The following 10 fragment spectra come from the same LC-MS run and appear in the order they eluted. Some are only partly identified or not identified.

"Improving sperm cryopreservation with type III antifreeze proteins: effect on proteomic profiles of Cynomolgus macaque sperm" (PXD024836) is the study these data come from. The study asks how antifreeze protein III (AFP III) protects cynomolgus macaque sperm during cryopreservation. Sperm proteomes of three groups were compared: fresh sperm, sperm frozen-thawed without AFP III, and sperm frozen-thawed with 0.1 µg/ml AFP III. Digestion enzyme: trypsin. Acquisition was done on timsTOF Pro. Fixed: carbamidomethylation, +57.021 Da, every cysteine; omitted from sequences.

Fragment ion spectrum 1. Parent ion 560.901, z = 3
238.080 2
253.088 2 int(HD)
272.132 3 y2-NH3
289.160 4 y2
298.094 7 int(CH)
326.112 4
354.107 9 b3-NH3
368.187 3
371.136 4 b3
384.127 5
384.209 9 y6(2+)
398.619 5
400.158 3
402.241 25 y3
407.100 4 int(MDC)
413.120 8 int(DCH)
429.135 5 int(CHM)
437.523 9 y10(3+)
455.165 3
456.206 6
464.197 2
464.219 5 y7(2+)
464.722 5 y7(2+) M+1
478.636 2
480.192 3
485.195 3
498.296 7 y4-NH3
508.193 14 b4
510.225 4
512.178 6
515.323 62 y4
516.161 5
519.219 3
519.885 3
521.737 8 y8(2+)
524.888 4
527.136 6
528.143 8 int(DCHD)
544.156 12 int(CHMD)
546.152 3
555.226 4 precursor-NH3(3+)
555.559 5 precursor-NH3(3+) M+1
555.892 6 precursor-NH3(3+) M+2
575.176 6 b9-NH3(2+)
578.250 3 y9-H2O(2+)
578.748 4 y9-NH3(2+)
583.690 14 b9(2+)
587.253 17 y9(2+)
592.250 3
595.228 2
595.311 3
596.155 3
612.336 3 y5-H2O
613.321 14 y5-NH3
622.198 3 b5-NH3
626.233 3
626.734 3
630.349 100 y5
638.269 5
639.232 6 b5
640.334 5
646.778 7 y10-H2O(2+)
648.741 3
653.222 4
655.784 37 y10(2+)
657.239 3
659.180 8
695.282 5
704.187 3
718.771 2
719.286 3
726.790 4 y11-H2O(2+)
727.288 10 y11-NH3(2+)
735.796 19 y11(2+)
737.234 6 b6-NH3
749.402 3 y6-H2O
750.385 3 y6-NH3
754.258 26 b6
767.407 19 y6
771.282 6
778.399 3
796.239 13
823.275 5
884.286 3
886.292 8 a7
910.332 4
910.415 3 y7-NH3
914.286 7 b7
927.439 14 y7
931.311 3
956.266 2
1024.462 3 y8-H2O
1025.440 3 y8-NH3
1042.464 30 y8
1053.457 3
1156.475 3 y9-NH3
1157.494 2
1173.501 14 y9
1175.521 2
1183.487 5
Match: N(-nh3)LCHMDCHDLLNR
Match confidence: 75%
Other contenders: another sequence or form 25%

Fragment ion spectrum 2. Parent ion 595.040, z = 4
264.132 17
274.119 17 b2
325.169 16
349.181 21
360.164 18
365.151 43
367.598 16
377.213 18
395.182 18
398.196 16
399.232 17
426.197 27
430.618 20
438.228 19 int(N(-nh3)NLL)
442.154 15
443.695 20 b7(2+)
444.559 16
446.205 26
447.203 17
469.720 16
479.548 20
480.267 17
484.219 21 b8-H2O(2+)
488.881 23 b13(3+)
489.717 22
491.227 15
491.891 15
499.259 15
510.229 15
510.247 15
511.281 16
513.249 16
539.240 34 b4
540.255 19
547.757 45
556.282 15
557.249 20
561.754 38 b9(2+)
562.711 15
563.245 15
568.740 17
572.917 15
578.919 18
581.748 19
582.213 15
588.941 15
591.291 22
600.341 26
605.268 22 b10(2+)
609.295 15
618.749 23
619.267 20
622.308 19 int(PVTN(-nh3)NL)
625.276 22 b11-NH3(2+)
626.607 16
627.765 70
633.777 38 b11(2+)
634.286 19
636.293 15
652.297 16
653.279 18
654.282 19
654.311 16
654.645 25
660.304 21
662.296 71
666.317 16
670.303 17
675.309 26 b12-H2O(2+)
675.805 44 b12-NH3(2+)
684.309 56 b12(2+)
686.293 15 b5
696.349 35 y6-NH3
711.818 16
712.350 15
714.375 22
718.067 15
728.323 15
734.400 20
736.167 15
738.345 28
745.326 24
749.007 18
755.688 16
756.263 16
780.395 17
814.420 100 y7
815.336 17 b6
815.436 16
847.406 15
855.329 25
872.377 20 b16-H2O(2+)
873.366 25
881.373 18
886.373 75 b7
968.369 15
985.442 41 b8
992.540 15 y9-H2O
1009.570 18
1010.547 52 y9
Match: LCQHFEAVHSGTPVTN(-nh3)NLLEK
Match confidence: 30%
Other contenders: LCQHFEAVHSGTPVTNN(-nh3)LLEK 30%; another sequence or form 40%
The site of the modification is ambiguous.

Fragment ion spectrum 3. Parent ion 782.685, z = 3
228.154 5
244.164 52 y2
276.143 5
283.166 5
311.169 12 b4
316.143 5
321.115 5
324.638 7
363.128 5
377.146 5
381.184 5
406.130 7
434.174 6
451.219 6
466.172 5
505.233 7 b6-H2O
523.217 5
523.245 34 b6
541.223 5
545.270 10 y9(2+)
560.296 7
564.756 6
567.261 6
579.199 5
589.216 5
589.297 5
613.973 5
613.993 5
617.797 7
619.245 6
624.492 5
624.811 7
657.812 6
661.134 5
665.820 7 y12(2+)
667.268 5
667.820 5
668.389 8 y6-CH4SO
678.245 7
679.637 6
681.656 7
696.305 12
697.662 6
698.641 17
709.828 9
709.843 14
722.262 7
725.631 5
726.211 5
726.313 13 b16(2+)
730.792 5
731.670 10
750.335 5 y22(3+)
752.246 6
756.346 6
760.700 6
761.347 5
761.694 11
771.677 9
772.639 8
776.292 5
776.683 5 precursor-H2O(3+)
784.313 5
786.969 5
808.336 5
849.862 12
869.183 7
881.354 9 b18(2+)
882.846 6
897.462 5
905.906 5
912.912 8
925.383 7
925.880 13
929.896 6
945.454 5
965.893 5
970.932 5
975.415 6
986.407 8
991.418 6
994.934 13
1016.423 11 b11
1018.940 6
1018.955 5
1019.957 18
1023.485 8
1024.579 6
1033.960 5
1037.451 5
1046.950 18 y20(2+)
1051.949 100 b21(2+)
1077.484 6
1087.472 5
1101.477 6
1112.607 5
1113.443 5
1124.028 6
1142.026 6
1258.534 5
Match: PGVGPDGDFSSPGSGHYM(ox)LLDPK
Match confidence: 85%
Other contenders: another sequence or form 15%

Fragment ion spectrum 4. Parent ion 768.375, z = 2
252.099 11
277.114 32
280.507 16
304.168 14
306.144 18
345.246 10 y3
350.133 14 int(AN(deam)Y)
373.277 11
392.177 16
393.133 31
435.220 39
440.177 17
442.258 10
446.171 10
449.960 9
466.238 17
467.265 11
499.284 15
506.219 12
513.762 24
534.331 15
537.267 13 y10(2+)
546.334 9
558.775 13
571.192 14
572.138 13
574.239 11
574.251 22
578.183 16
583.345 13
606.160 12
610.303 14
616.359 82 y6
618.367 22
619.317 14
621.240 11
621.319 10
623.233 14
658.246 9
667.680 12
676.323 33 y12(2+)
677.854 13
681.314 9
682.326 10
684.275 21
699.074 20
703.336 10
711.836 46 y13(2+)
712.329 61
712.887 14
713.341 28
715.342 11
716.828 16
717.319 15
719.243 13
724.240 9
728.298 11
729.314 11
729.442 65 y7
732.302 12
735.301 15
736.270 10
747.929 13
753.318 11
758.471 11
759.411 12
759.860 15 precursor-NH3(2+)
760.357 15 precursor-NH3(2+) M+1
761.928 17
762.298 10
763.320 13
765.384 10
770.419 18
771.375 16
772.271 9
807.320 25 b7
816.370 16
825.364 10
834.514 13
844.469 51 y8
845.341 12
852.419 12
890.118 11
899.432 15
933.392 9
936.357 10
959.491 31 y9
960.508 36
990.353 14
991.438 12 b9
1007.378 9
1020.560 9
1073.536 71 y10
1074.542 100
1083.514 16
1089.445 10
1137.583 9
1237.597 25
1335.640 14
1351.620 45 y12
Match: LAN(deam)YNDDLAEAVVK
Match confidence: 95%

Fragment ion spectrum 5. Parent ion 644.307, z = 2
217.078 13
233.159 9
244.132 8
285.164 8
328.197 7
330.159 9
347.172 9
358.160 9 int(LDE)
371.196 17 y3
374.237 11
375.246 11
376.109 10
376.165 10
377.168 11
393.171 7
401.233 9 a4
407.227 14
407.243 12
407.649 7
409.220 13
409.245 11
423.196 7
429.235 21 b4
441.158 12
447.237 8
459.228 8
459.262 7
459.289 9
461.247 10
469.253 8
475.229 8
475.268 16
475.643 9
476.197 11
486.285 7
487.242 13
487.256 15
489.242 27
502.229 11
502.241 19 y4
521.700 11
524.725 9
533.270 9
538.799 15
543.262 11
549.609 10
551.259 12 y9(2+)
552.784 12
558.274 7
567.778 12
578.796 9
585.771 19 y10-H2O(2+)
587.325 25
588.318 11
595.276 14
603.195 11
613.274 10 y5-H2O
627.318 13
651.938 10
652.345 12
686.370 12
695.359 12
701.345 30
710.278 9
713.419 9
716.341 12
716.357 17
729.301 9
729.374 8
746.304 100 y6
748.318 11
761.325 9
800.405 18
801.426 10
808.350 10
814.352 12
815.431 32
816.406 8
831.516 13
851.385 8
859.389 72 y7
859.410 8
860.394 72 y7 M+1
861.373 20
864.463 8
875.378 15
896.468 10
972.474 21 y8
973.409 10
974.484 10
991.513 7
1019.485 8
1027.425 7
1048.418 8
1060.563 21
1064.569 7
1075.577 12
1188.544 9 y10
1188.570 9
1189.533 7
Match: VSEILDEMSHK
Match confidence: 99%

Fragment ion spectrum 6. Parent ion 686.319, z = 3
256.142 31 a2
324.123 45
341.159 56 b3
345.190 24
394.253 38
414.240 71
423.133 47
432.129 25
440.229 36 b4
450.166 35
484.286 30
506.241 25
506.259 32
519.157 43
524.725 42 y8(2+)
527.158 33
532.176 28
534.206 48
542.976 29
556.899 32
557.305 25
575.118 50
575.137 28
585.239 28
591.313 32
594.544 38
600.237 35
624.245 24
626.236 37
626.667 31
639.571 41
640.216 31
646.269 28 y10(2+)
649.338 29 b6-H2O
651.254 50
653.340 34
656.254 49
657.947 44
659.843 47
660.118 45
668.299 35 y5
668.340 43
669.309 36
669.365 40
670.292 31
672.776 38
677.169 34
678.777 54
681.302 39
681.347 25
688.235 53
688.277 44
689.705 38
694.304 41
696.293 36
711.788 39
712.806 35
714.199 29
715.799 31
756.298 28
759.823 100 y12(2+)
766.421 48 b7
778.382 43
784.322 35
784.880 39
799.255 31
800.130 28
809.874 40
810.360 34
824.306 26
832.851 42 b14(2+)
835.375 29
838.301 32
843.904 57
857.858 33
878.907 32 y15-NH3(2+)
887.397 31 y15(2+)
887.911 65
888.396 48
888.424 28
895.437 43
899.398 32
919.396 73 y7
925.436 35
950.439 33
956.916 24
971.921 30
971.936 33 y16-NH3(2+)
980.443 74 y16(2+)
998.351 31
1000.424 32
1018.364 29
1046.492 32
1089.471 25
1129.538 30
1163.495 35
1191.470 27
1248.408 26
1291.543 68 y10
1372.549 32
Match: PWGVVQVENENHCDFVK
Match confidence: 99%

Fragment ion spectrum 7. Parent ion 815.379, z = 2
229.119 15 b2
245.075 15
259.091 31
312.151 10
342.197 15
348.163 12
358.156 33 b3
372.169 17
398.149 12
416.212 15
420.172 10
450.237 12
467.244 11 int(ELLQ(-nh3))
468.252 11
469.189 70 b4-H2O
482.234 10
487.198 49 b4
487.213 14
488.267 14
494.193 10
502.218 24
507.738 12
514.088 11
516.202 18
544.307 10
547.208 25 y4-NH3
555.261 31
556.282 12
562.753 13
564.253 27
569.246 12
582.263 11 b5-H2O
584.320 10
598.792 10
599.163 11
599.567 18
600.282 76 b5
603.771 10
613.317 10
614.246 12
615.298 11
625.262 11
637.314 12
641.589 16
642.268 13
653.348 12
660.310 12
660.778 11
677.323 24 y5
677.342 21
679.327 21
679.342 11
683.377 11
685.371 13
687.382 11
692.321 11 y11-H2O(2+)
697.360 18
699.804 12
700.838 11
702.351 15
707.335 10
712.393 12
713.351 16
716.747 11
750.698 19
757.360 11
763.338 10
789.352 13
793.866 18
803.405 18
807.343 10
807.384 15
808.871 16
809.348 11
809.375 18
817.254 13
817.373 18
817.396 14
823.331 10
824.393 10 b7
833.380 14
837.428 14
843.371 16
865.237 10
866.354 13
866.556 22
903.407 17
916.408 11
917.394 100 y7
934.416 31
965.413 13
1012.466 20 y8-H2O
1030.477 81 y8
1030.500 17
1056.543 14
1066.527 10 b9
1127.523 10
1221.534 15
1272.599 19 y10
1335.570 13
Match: EVEELLQ(-nh3)EIQCEK
Match confidence: 35%
Other contenders: another sequence or form 65%

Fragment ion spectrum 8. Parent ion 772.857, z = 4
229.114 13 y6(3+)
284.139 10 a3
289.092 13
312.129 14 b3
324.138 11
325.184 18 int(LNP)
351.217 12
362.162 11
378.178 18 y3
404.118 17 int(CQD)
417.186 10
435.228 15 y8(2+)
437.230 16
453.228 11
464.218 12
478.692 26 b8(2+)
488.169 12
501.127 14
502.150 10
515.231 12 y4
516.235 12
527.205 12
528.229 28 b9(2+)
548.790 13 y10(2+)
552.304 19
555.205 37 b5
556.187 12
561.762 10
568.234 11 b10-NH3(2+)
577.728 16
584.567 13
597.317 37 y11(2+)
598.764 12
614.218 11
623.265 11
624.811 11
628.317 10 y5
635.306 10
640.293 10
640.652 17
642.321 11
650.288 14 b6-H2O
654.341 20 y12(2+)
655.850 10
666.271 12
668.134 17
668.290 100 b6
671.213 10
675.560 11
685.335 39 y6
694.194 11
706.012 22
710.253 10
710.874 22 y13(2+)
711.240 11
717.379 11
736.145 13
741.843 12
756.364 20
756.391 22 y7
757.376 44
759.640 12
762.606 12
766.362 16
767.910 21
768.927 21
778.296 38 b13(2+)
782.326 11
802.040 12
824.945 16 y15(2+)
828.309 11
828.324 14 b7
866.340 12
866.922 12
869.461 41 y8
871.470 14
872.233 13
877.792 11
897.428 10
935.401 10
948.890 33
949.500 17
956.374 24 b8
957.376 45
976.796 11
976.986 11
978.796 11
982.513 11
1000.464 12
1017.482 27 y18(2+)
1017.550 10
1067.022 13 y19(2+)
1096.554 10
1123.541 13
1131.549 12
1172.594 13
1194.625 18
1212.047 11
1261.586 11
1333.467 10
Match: SHSENLCQVD(-h2o)CQDLLNPNLLAGIHCAK
Match confidence: 70%
Other contenders: SHSENLCQVDCQD(-h2o)LLNPNLLAGIHCAK 20%
The site of the modification is ambiguous.

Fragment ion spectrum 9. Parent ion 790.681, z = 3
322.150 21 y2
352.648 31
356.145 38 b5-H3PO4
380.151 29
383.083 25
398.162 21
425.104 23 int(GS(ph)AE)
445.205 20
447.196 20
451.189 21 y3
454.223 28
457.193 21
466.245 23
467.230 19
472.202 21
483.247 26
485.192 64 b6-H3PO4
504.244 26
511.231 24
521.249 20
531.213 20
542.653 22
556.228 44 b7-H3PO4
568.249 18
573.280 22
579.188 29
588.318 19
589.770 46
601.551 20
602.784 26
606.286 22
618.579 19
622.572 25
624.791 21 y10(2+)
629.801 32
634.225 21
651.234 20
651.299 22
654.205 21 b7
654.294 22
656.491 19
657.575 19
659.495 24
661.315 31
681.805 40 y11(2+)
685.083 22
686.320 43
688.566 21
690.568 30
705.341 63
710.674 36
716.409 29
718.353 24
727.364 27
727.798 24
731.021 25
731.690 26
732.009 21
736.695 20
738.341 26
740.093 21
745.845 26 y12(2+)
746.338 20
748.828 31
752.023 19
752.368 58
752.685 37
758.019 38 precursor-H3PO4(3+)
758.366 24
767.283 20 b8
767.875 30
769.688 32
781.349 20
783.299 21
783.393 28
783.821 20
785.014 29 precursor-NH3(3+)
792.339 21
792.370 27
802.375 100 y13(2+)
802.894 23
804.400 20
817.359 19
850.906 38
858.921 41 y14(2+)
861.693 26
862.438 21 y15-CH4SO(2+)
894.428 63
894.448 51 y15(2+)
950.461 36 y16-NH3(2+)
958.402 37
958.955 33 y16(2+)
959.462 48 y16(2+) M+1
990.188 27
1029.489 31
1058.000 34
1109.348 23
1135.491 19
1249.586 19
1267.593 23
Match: GTGS(ph)AEALLQNAYQAIHNEM(ox)R
Match confidence: 70%
Other contenders: GT(ph)GSAEALLQNAYQAIHNEM(ox)R 15%; another sequence or form 15%
The site of the modification is ambiguous.

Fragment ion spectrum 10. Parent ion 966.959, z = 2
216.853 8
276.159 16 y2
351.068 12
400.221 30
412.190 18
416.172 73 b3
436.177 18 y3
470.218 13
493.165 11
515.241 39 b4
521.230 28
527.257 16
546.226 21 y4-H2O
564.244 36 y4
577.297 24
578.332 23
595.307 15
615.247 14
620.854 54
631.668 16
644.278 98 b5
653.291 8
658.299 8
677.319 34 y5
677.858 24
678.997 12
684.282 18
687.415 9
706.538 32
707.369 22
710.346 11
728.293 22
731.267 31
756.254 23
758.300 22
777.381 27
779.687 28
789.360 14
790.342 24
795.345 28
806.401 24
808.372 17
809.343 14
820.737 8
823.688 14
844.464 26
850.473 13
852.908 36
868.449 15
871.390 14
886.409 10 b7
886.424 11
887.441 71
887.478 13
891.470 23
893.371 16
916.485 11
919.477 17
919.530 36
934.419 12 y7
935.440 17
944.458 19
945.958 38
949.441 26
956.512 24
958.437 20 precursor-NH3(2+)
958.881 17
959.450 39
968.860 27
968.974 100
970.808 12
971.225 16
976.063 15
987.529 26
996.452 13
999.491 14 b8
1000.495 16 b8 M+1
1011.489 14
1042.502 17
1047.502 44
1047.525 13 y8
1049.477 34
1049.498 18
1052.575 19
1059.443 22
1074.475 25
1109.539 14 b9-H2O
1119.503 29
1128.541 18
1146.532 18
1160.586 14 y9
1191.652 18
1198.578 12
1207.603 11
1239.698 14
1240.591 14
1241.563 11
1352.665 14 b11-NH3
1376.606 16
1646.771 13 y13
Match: DK(carb)EVEELLQEIQCEK
Match confidence: 50%
Other contenders: (carb)-DKEVEELLQEIQCEK 40%
The site of the modification is ambiguous.